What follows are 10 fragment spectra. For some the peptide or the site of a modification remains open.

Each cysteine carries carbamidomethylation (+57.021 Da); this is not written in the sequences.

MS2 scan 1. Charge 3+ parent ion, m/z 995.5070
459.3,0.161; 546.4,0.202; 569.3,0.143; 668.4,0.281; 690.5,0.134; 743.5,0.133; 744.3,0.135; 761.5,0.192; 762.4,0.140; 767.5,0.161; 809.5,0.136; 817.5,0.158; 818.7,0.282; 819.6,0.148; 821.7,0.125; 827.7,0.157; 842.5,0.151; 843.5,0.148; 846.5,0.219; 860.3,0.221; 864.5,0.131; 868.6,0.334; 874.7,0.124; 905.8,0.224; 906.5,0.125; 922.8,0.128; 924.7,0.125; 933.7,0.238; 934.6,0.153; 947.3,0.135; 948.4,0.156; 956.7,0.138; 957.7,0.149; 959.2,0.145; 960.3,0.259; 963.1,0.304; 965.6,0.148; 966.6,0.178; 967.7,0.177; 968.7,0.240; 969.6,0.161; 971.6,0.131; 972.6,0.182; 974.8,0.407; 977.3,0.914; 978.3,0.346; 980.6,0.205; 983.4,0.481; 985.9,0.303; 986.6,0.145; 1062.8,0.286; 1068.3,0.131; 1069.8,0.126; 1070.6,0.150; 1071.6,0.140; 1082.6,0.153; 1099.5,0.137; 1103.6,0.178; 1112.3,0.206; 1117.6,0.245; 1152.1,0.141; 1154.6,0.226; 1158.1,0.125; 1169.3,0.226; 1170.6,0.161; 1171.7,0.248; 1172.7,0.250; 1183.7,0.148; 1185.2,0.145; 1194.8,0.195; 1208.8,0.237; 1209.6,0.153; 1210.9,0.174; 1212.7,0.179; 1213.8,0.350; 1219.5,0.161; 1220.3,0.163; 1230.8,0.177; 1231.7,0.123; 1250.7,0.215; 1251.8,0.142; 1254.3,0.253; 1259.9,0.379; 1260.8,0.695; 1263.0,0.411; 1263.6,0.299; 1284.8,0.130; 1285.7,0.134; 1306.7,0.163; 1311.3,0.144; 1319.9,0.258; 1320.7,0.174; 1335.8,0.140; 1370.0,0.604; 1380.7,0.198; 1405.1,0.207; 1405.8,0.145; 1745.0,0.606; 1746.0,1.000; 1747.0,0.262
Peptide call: none found
Precursor neutral mass: 2983.499 Da

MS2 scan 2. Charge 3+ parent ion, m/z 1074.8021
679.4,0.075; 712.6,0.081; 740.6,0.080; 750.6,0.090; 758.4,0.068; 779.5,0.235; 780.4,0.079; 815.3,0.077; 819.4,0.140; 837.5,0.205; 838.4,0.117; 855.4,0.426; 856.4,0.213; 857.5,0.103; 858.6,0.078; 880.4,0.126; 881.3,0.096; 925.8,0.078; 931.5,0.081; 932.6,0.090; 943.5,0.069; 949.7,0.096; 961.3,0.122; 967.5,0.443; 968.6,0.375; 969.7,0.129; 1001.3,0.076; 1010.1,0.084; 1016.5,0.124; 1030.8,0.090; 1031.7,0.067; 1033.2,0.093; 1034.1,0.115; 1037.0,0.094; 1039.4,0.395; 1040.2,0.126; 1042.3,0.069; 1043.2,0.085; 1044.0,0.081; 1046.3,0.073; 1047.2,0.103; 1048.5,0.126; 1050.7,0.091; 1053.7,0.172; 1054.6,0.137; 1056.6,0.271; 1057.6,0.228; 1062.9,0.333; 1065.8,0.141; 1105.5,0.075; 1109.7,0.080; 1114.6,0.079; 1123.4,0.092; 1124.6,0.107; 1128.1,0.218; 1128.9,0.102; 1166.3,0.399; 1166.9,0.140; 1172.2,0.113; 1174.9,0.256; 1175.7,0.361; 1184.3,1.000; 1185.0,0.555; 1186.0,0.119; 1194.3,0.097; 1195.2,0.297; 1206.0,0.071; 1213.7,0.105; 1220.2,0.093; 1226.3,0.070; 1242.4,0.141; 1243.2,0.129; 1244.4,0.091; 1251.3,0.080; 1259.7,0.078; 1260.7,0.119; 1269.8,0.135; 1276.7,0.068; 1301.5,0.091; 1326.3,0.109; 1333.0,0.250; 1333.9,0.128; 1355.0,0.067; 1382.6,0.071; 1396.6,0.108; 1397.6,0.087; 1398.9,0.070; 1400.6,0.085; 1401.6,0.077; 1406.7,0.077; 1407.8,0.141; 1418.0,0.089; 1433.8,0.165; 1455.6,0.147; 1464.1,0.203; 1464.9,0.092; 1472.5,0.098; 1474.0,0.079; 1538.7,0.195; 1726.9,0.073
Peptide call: unknown
Precursor neutral mass: 3221.384 Da

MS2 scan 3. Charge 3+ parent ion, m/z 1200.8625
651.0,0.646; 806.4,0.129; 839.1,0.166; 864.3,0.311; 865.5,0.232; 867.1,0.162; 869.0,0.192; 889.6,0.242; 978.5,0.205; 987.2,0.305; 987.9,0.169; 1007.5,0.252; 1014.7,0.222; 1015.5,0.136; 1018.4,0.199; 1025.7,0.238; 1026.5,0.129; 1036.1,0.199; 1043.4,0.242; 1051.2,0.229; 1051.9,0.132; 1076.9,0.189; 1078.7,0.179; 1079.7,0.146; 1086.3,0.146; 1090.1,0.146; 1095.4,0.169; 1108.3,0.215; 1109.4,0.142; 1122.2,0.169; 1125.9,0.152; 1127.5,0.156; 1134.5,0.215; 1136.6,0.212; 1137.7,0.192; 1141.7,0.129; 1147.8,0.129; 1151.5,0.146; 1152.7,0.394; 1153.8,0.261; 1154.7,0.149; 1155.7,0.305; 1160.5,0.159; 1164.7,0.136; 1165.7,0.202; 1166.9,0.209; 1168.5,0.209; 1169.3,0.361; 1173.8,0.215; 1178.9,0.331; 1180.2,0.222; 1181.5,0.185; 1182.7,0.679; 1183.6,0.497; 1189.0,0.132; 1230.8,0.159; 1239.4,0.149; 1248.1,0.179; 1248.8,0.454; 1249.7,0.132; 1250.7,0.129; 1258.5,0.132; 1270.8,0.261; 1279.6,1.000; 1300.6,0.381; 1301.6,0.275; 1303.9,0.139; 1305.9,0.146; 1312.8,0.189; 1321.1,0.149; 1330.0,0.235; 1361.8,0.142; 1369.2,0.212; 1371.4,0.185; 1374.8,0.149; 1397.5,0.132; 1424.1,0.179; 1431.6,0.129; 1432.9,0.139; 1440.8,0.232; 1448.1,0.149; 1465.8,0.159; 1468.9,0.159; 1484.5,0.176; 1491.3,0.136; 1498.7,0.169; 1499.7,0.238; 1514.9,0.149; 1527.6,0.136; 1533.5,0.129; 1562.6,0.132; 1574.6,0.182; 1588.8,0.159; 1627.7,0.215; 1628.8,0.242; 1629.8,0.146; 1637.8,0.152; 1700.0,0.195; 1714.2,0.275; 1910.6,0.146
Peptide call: not identified
Precursor neutral mass: 3599.566 Da

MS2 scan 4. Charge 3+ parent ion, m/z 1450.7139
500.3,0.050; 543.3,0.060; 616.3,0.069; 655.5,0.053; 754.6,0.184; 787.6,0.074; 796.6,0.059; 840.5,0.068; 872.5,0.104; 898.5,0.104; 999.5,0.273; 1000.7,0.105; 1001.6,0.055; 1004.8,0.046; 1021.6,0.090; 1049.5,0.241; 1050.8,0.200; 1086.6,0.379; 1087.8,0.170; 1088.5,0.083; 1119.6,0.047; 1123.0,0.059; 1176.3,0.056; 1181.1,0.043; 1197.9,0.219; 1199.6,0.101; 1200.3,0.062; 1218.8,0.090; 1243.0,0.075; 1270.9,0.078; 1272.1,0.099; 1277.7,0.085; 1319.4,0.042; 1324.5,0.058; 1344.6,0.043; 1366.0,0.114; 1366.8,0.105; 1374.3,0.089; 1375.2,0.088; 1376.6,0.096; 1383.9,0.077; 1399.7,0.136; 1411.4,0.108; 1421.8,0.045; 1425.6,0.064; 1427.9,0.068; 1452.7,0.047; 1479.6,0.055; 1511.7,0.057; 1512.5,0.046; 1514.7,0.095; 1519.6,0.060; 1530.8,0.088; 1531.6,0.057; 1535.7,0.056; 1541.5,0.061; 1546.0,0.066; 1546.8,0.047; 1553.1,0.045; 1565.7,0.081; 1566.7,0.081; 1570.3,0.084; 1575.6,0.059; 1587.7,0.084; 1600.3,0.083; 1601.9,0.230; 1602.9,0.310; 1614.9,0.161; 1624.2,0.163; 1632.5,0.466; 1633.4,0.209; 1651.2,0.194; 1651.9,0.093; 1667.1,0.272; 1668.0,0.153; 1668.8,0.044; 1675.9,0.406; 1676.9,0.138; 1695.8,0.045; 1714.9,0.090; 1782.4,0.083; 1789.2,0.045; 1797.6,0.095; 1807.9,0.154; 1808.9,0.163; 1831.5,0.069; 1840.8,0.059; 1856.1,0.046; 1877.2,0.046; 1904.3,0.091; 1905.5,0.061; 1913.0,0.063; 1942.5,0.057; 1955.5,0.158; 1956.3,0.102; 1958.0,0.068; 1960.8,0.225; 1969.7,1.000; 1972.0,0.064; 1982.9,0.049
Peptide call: no confident match
Precursor neutral mass: 4349.120 Da

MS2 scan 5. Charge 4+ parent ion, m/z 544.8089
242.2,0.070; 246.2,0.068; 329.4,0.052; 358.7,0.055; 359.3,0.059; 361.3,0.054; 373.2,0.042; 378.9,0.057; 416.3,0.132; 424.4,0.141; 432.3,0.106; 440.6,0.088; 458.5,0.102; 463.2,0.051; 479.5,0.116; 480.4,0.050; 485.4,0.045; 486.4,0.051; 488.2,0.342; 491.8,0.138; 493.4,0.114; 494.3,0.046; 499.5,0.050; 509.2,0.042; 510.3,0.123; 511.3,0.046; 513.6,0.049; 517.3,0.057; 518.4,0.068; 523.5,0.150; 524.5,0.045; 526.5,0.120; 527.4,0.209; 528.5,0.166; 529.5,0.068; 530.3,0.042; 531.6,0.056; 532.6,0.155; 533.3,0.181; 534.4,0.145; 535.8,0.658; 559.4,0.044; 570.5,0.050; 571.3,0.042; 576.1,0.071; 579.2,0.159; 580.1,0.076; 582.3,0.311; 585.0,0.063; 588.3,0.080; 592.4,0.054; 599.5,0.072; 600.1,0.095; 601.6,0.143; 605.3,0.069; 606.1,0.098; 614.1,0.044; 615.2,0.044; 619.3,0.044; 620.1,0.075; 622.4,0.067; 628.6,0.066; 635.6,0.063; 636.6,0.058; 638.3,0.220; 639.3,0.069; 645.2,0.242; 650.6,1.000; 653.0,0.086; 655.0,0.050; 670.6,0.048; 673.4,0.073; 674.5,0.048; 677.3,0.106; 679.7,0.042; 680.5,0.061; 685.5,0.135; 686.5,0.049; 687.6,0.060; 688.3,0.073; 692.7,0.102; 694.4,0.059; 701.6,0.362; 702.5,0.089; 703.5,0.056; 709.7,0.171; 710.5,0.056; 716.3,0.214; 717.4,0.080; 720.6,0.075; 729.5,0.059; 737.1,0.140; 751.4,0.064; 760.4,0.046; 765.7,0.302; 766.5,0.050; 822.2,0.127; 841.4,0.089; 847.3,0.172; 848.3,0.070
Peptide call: not identified
Precursor neutral mass: 2175.206 Da

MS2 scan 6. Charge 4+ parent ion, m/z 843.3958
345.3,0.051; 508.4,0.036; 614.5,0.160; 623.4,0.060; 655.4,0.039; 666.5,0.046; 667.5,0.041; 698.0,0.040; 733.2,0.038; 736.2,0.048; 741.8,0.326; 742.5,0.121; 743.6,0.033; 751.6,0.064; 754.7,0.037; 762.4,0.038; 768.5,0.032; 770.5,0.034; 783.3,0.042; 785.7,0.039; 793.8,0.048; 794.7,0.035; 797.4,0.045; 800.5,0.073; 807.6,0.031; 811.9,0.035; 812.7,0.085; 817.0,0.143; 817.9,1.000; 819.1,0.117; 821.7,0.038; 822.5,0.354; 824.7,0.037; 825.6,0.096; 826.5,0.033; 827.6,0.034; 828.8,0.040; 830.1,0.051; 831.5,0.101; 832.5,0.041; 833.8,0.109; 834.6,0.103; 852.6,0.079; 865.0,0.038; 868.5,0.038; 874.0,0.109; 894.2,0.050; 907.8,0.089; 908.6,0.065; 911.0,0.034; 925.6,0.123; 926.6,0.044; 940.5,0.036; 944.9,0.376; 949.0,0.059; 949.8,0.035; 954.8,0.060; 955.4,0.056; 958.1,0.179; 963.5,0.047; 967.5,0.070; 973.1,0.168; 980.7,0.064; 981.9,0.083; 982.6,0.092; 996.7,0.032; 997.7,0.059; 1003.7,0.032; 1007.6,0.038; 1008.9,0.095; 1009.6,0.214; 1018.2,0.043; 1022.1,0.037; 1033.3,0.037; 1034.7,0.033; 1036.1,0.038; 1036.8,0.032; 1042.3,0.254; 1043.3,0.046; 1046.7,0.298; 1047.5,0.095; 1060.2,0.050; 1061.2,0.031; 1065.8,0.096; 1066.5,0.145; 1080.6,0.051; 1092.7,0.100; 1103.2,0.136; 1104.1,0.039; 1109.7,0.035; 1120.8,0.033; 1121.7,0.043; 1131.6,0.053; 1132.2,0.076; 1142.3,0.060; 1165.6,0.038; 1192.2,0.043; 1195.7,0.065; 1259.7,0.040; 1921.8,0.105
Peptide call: no peptide assigned
Precursor neutral mass: 3369.554 Da

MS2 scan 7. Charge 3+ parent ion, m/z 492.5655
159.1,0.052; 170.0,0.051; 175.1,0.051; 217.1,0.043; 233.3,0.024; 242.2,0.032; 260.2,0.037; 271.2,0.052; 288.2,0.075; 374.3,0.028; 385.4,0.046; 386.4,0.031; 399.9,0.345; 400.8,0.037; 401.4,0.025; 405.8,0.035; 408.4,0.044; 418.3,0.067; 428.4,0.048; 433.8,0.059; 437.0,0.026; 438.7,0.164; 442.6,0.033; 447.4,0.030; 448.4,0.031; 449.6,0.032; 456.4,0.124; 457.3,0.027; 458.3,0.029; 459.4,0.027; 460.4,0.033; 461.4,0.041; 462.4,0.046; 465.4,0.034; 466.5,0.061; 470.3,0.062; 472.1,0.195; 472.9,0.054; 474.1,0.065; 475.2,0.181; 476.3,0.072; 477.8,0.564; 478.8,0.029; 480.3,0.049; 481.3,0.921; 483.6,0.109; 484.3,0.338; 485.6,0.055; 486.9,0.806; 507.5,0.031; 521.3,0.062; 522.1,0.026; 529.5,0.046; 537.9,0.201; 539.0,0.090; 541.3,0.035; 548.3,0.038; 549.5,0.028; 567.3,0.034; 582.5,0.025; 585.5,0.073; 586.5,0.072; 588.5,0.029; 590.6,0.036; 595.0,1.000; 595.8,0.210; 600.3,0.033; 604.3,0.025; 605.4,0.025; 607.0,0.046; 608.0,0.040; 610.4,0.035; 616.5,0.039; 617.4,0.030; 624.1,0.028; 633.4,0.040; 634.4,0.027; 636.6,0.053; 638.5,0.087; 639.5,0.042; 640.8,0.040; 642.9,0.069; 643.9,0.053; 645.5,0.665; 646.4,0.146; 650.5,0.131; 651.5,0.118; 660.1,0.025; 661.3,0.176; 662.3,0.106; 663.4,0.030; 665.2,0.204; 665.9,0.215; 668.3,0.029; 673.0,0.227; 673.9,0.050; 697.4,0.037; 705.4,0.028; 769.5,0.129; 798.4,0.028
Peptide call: WTNYLHGWQDR, 0.98
Modified residues: none
Precursor mass error: +0.3 ppm
Precursor neutral mass: 1474.675 Da
Order not shown by the fragments: Q9-D10
Fragment annotation:
  175.1 y1
  418.3 y3
  604.3 y4
  661.3 y5
  399.9 y6 2+
  456.4 y7 2+
  537.9 y8 2+
  595.0 y9 2+
  645.5 y10 2+
  288.2 b2
  486.9 precursor-H2O 3+

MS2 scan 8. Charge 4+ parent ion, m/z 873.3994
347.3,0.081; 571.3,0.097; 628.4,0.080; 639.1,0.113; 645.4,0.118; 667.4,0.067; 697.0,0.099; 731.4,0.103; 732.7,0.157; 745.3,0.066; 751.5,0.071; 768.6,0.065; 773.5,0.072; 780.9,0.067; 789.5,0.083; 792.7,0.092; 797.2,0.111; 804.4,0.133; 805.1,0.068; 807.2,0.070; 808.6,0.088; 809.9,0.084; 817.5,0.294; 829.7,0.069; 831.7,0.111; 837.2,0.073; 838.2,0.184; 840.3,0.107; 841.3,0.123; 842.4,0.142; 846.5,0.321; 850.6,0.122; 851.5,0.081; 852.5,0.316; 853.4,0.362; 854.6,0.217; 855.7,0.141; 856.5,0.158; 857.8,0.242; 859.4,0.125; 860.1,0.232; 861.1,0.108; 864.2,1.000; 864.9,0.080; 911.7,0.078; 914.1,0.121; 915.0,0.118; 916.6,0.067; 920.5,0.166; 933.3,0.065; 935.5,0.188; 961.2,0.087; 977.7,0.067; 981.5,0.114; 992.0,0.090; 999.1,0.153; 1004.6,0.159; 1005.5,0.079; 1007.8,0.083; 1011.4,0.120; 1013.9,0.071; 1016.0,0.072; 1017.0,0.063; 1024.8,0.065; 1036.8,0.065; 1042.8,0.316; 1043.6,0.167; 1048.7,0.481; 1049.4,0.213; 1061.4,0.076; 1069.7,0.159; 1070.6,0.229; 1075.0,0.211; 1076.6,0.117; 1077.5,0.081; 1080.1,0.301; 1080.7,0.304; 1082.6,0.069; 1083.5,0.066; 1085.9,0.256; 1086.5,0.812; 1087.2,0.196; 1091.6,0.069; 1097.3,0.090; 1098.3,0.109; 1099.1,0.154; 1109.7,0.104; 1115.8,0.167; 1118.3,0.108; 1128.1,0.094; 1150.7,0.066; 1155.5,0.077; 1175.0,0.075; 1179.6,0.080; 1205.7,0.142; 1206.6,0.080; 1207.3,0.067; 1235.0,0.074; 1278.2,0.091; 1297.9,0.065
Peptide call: not identified
Precursor neutral mass: 3489.568 Da

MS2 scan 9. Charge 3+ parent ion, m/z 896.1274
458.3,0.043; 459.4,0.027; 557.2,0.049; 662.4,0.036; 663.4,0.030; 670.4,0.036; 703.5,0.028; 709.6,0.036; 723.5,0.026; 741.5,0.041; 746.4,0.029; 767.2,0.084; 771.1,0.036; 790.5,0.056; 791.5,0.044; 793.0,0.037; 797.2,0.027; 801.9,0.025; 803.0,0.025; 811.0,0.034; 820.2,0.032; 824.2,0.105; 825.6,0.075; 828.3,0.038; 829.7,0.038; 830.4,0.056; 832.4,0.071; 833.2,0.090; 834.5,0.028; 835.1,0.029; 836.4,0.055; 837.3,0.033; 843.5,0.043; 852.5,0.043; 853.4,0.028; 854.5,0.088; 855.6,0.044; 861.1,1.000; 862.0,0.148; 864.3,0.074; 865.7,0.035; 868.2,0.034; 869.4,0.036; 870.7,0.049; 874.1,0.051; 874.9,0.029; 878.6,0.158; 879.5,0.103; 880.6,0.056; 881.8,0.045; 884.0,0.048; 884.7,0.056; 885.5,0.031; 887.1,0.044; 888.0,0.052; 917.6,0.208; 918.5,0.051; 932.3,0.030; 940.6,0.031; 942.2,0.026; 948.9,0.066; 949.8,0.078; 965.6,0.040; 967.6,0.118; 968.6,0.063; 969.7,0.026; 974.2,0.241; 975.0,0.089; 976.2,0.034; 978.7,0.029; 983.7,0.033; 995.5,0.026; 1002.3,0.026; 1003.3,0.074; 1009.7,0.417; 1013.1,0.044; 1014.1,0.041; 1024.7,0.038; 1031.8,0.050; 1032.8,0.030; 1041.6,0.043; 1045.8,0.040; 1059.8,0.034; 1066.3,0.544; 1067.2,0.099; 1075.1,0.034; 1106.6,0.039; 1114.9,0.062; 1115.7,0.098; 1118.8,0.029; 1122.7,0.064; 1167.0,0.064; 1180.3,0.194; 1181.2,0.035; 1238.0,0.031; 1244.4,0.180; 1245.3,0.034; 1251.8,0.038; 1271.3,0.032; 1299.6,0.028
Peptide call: no peptide assigned
Precursor neutral mass: 2685.360 Da

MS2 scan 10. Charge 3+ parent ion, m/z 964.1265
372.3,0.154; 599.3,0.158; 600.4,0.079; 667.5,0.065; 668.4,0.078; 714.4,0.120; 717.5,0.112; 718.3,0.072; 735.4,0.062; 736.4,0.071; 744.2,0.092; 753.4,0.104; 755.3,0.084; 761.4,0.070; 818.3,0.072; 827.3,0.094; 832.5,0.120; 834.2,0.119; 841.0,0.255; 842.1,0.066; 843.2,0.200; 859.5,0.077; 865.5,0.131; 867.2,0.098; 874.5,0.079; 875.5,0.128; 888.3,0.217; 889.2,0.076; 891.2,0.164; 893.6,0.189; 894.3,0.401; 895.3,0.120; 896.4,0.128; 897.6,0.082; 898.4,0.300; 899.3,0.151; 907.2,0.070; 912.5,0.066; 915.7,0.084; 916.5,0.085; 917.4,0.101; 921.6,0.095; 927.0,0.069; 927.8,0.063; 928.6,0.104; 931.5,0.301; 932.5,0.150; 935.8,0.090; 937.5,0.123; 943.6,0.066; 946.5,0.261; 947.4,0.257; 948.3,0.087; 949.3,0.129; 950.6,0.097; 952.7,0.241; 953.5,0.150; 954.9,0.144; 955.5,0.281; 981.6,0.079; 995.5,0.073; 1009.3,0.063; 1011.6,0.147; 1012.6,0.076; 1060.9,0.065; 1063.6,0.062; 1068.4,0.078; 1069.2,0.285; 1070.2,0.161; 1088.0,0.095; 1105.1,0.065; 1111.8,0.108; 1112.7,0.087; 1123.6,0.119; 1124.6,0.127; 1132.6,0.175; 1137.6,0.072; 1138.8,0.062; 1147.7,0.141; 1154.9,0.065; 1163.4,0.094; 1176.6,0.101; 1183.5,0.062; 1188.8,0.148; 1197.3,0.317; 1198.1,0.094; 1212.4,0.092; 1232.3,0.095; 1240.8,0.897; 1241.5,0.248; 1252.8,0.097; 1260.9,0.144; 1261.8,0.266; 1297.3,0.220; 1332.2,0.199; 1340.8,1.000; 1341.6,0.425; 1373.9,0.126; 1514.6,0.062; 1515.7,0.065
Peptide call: unidentified
Precursor neutral mass: 2889.358 Da

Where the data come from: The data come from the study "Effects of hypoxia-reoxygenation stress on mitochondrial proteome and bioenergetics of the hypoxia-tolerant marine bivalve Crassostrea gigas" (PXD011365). The sample was obtained from Magallana gigas. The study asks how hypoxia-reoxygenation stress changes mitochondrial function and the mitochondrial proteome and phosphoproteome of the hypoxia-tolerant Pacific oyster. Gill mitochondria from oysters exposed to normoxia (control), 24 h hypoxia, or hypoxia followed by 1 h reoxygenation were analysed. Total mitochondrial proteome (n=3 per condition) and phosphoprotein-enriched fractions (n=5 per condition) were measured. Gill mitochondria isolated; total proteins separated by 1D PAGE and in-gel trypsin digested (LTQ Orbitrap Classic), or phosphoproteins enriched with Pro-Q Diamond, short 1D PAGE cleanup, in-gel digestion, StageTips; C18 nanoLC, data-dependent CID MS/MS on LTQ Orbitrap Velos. Protease: trypsin. Fragment tolerance: 0.5 m/z.